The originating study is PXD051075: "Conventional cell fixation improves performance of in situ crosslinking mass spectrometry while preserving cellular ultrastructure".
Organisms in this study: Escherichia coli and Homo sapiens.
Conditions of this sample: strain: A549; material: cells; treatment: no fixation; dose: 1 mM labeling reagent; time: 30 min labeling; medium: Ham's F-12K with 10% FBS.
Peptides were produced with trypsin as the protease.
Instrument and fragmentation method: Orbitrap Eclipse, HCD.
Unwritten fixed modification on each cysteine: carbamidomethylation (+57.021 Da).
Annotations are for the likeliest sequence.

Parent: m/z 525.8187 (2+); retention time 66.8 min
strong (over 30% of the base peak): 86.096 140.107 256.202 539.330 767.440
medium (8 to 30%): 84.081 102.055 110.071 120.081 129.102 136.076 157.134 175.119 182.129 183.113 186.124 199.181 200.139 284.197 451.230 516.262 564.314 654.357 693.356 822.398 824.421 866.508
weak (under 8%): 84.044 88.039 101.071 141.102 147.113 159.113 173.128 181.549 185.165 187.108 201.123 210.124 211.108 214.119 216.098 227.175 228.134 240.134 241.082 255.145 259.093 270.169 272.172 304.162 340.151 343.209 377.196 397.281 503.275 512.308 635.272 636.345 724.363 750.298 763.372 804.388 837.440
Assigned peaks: {"y1+": 175.119, "y2+": 272.172, "y3+": 343.209, "y5+": 539.330, "y5++": 270.169, "y6+": 654.357, "y7+": 767.440, "y8+": 866.508, "b2+": 284.197, "b3+": 397.281, "b4+": 512.308, "y2-NH3+": 255.145, "y6-H2O+": 636.345, "a1+": 157.134, "a2+": 256.202, "Imm-L/I": 86.096, "Imm-D": 88.039}
ID: K[+56.0262]VIDPVAPR
Confidence: probable, 90%
Other possibilities: none close
Modified residues: propionylation on K1
Elemental formula: C48H83N13O13
Precursor error: -0.5 ppm
Intensity explained: 49%
Bonds covered: 7 of 8
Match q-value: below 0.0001
From protein: Bifunctional glutamate/proline--tRNA ligase (EPRS1, P07814)
Protein positions: 498-506
Taxon: Homo sapiens
Residues the ladder does not order: P5-V6